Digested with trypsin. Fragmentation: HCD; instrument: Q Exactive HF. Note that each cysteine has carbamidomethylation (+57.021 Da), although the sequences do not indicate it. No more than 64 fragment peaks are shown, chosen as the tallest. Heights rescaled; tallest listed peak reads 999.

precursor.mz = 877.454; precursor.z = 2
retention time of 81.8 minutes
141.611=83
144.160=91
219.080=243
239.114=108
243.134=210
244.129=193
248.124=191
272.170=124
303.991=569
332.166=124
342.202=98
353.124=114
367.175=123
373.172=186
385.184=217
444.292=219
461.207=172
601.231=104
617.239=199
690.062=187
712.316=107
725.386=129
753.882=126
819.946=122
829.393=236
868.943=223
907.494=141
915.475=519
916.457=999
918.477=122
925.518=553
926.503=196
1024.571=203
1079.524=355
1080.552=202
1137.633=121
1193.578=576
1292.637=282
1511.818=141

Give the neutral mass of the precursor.
1752.893 Da = 2 × (m/z − 1.00728).

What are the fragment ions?
248.124,y2 +TQ
385.184,y3 +H
725.386,y6 +NIL
925.518,y8 +SL
1024.571,y9 +V
819.946,y14^2
244.129,b2 +DK
373.172,b3 +E
617.239,b5 +ED
829.393,b7 +LV
753.882,b13^2
367.175,y3-H2O
907.494,y8-H2O
712.316,b6-H2O
868.943,precursor-NH3^2

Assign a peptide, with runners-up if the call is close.
DKEEDLVSLNILHTQ, 0.99

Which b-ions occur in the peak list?
b2, b3, b5, b7 and b13.

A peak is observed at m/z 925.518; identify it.
m/z 925.518 is due to y8, that is, the last 8 residues (SLNILHTQ), charge 1+.

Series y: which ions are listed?
y2, y3, y6, y8, y9 and y14.

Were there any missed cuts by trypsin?
Missed cleavage count: 1; located after K2.